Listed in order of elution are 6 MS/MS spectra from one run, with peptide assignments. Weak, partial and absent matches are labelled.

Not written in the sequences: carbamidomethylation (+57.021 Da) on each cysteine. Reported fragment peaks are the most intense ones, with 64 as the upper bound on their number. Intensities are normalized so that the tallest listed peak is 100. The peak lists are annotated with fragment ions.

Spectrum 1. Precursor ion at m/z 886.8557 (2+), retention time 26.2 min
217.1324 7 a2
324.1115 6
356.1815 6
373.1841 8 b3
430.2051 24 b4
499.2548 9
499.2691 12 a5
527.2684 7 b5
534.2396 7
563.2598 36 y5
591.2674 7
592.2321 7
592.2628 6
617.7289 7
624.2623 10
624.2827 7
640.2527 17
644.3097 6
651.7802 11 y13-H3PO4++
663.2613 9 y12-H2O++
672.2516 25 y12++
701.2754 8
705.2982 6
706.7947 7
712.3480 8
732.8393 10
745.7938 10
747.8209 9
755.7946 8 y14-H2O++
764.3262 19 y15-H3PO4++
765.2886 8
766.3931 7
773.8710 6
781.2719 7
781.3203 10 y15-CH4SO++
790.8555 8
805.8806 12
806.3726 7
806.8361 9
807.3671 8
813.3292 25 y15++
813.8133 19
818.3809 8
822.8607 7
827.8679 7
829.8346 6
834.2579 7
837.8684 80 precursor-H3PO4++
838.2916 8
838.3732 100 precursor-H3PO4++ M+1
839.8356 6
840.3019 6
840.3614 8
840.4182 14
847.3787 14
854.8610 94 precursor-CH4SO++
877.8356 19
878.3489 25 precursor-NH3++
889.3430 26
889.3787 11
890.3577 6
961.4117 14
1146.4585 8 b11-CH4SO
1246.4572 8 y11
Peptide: FPQGPPSQM[Oxidation]GS[Phospho]PM[Oxidation]GSR (confidence 0.80) or FPQGPPS[Phospho]QM[Oxidation]GSPM[Oxidation]GSR (confidence 0.05)
Measured neutral mass: 1771.697 Da

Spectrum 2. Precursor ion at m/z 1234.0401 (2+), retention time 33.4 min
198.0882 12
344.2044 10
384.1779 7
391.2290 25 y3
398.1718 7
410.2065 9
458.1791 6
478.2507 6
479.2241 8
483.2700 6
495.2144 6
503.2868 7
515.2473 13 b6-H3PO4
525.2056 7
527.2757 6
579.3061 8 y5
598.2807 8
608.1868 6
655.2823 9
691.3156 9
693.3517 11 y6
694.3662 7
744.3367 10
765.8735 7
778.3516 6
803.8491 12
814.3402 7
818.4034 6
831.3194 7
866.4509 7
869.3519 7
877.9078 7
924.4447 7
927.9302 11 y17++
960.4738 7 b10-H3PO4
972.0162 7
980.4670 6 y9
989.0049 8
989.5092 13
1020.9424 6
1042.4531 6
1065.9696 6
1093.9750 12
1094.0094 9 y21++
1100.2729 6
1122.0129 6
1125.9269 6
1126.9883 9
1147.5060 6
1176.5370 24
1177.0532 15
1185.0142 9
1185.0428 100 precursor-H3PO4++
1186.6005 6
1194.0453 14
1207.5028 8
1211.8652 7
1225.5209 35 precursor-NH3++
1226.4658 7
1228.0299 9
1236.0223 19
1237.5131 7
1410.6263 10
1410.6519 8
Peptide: S[Phospho]ISGTSTSEKPNSMDTANTSPFK (confidence 0.75) or SISGTS[Phospho]TSEKPNSMDTANTSPFK (confidence 0.05) or anything else (confidence 0.20)
Measured neutral mass: 2466.066 Da

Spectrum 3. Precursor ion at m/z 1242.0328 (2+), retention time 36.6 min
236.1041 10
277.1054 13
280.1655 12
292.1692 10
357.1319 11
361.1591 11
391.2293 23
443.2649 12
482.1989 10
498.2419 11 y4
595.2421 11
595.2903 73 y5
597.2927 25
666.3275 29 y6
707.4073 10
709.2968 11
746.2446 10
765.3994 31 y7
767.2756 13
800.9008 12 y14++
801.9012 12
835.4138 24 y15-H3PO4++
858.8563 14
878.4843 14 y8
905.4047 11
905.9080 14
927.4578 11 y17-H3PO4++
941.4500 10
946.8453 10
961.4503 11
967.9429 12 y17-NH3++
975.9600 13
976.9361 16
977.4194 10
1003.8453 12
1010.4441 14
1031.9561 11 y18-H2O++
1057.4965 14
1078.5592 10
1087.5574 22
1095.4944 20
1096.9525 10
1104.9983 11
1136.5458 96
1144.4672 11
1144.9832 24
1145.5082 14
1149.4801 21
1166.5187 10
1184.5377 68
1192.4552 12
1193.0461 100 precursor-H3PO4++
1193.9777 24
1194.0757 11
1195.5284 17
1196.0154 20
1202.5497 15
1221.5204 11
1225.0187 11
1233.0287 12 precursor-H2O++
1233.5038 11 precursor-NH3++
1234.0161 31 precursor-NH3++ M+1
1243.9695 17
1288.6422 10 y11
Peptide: GESEEPSS[Phospho]PQSLCHLVAPGHER (confidence 0.75) or GESEEPS[Phospho]SPQSLCHLVAPGHER (confidence 0.10) or GESEEPSSPQS[Phospho]LCHLVAPGHER (confidence 0.05)
Measured neutral mass: 2482.051 Da

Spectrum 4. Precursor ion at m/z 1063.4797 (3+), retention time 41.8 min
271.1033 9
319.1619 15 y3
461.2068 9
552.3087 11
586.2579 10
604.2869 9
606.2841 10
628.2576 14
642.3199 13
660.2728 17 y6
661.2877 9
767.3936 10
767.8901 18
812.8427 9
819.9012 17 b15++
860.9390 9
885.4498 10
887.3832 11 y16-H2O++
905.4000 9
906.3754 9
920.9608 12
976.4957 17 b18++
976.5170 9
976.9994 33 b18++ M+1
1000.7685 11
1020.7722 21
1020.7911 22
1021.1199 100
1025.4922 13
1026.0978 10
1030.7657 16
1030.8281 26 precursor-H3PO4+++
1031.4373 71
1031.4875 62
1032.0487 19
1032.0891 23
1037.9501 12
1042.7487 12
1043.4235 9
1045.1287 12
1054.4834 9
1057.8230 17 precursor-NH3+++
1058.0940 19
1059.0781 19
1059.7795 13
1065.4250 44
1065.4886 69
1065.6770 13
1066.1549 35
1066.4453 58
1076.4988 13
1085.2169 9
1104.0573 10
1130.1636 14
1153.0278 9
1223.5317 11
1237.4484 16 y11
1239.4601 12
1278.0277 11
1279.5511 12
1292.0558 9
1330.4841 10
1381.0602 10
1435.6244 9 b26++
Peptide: LLHQHDGSGSLHDIQLSLPSS[Phospho]PEPEDGDK (confidence 0.45) or LLHQHDGSGSLHDIQLSLPS[Phospho]SPEPEDGDK (confidence 0.15) or anything else (confidence 0.40)
Measured neutral mass: 3187.417 Da

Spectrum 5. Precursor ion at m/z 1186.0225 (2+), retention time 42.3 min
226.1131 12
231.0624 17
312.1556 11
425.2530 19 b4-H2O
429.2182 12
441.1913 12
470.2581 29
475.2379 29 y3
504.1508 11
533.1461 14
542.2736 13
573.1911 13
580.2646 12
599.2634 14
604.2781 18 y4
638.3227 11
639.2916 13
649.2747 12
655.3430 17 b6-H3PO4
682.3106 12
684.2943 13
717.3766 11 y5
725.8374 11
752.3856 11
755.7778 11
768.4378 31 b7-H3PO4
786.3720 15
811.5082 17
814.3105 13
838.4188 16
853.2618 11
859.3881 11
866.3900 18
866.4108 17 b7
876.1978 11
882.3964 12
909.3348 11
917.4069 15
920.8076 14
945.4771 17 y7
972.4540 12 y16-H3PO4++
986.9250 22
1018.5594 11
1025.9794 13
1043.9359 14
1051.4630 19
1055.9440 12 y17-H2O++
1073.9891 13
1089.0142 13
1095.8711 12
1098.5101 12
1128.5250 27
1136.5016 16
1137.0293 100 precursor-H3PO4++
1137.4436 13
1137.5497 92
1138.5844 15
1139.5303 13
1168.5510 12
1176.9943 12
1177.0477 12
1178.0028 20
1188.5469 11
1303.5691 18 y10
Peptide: KNSIT[Phospho]EISDNEDDLLEYHR (confidence 0.40) or KNSITEIS[Phospho]DNEDDLLEYHR (confidence 0.35) or KNS[Phospho]ITEISDNEDDLLEYHR (confidence 0.15)
Measured neutral mass: 2370.030 Da

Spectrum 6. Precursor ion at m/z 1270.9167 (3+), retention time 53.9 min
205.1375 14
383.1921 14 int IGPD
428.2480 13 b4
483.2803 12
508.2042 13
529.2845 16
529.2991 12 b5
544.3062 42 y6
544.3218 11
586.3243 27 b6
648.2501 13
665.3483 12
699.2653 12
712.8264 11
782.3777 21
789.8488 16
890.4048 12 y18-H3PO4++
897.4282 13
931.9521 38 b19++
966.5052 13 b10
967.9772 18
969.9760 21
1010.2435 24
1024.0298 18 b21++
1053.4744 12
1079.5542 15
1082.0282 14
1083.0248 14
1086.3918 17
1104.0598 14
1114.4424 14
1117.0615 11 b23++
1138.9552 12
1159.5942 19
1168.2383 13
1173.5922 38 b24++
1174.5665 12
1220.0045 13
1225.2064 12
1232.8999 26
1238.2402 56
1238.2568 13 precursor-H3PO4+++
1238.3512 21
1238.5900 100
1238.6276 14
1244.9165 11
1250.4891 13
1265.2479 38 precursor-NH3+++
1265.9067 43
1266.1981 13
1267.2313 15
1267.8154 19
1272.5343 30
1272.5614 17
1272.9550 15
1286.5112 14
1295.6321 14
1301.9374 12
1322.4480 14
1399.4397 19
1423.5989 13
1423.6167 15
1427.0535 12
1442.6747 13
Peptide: KEGITGPPADSSKPIGPDDAIDALSSDFTCGS[Phospho]PTAAGK (confidence 0.75) or KEGITGPPADSSKPIGPDDAIDALSSDFT[Phospho]CGSPTAAGK (confidence 0.10) or anything else (confidence 0.15)
Measured neutral mass: 3809.728 Da

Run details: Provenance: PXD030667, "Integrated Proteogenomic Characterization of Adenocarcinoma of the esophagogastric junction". This one is from Homo sapiens. The proteins underwent trypsin digestion. The instrument in this experiment was autoflex.